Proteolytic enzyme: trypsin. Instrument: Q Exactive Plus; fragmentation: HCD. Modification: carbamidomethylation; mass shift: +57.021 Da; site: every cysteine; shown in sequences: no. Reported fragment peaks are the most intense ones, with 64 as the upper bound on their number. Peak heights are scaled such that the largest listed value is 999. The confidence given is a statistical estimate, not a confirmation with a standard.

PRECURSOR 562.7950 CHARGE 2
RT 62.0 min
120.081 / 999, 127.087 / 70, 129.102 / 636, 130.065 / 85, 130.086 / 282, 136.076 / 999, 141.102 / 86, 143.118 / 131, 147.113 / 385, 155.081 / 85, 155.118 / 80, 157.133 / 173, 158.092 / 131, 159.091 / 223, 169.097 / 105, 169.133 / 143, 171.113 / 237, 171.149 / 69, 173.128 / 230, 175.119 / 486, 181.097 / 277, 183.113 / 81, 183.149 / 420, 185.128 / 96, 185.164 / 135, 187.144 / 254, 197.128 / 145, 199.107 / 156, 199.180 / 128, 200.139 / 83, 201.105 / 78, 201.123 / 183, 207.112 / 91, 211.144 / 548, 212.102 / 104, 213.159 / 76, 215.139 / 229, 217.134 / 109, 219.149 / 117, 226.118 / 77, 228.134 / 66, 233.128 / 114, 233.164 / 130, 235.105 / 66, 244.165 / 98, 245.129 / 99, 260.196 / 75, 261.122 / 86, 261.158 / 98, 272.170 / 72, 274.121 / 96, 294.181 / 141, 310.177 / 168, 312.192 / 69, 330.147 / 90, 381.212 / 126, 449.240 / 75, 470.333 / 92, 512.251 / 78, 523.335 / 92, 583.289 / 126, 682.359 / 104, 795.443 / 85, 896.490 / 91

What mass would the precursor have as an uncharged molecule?
With 1.00728 as the proton mass, (m/z − 1.00728) × 2 = 1123.575 Da.

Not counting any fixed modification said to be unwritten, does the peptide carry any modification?
No reportable modification.

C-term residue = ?
The residue is lysine (K).

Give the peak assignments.
147.113 [y_1+], 310.177 [y_2+], 381.212 [y_3+], 512.251 [y_4+], 583.289 [y_5+], 682.359 [y_6+], 795.443 [y_7+], 896.490 [y_8+], 330.147 [b_3+], 129.102 [y_1-H2O+], 130.086 [y_1-NH3+], 201.105 [a_2+], 274.121 [internal-AMA], 294.181 [internal-PTI-H2O], 312.192 [internal-PTI], 136.076 [imm(Y)]

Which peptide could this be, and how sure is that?
MPTIVAMAYK
Estimated confidence: 99%

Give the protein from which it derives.
Citrate synthase (ACCUM_3958, A0A5S4EN74, Candidatus Accumulibacter), residues 171 to 180.

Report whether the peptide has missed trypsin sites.
Zero missed sites.

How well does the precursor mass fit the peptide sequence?
Calculated m/z 562.7958 implies an error of -1.4 ppm.